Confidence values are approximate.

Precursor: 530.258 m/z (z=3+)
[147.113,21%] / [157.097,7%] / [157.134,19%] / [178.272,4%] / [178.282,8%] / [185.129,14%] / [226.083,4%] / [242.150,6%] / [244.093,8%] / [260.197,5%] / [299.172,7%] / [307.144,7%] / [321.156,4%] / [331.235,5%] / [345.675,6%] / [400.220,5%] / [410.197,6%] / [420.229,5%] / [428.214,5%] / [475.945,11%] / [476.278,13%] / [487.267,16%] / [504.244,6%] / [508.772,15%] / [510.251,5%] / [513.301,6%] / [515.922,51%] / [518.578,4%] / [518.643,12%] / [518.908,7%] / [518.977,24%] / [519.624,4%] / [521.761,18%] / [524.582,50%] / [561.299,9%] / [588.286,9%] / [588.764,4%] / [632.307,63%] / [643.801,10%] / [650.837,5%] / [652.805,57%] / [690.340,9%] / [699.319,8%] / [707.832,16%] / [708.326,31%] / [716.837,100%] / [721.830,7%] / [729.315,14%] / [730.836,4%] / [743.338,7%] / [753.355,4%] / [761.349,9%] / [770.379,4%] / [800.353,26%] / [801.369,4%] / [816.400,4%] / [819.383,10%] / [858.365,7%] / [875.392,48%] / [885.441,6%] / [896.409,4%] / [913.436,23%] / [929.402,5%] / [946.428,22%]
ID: [Carbamyl]-LQERAEEEEREK
Probability correct: 85%
Mods: carbamylation on the N-terminus
Calculated monoisotopic mass: 1587.7489 Da
Explained intensity: 39%
Backbone bonds with an ion: 7 of 11
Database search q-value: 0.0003
Protein match: Nuclear speckle splicing regulatory protein 1 (NSRP1, Q9H0G5)
Protein positions: 152-163
Ion assignments: 716.837: y11++; 652.805: y10++; 524.582: prec-NH3+++; 708.326: y11-NH3++; 147.113: y1; 707.832: y11-H2O++; 643.801: y10-H2O++; 819.383: y6; 561.299: y4; 588.286: y9++; 690.340: y5; 157.097: b1; 721.830: b11++; 410.197: y6++; 345.675: y5++; 770.379: b6; 801.369: y6-H2O; 753.355: b6-NH3

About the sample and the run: The study covers Homo sapiens and Mus musculus. Recorded for this sample: genotype: JMJD5 wild type. Enzymatic digestion was performed using trypsin. Instrument and fragmentation method: Orbitrap Fusion Lumos, HCD.